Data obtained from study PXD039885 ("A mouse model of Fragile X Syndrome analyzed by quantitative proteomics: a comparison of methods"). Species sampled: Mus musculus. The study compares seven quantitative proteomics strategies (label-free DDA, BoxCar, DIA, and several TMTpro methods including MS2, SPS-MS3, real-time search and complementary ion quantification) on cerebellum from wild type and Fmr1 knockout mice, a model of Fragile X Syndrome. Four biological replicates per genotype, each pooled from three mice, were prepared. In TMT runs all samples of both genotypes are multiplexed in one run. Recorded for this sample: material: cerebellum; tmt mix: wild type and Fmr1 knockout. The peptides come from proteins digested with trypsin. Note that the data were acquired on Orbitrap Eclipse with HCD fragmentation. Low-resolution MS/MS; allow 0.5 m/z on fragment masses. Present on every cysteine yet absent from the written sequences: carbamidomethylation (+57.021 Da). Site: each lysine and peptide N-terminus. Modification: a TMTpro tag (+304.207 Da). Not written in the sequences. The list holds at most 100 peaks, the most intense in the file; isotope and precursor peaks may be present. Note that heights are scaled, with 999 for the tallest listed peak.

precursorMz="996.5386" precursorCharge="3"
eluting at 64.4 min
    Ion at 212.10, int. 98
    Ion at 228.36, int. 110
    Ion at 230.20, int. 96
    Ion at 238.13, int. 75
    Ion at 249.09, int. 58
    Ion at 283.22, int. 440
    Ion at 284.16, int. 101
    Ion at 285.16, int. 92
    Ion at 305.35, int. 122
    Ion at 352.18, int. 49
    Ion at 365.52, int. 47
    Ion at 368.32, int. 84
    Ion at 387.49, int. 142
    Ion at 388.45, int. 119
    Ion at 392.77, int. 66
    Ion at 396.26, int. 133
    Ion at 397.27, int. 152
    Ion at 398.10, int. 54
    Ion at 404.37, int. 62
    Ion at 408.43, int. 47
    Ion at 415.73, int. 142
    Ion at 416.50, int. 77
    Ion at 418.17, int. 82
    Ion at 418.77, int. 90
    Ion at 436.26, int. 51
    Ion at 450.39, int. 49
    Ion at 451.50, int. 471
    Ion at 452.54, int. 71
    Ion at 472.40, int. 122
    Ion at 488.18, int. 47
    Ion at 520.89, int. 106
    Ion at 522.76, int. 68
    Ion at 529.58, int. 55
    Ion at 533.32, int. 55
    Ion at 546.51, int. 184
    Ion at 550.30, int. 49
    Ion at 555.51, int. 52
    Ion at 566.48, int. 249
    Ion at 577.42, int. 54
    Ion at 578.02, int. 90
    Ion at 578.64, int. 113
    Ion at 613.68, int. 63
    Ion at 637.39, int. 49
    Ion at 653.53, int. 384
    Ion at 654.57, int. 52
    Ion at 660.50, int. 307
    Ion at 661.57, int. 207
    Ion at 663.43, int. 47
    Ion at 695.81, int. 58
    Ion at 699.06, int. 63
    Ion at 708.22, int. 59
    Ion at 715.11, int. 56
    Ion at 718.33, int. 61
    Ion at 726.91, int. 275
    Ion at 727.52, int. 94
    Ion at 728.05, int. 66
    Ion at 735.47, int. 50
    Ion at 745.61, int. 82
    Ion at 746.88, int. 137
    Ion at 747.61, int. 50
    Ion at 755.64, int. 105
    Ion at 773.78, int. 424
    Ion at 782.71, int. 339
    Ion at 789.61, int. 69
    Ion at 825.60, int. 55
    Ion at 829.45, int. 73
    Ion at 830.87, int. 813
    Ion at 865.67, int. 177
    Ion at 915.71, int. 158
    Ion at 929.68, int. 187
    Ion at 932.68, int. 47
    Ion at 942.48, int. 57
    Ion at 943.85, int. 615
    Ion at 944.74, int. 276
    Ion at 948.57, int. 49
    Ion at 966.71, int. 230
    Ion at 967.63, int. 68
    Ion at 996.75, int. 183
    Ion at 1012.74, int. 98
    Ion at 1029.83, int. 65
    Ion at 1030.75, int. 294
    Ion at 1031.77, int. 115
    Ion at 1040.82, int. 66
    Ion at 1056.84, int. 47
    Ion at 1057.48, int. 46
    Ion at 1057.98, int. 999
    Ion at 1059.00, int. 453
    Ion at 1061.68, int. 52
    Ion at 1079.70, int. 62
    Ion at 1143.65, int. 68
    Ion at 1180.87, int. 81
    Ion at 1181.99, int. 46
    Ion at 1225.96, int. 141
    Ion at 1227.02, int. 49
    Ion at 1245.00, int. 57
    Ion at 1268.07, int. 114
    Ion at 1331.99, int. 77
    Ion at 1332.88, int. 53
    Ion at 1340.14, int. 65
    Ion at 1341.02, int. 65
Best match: LQNLGINPANIGFSTLTM(ox)ESDK
Chance of being right: 99%
Mods: oxidation on M18
Molecular formula: C118[13C]14H217N29[15N]4O42S
Error: +0.3 ppm
Explained intensity: 54%
Bonds covered: 16 of 21
Measured neutral mass: 2986.594 Da
Residues the ladder does not order: L1-Q2, P8-A9, I11-F13, T15-L16
Peak labels: 1057.98 [b7], 830.87 [b5], 943.85 [b6], 451.50 [y1], 1059.00 [b7 13C], 773.78 [b4], 653.53 [y3], 782.71 [y4], 660.50 [b3], 1030.75 [y6], 944.74 [b6 13C], 566.48 [y2], 929.68 [y5], 546.51 [b2], 1225.96 [b9], 746.88 [b12-H2O^2], 1031.77 [y6 13C], 755.64 [b12^2 or b4-H2O], 1012.74 [y6-H2O], 745.61 [a4], 1331.99 [y9], 452.54 [y1 13C], 1040.82 [b7-NH3], 1340.14 [b10], 1341.02 [b10 13C], 1079.70 [y17^2], 1245.00 [y8], 1332.88 [y9 13C], 654.57 [y3 13C], 1227.02 [b9 13C]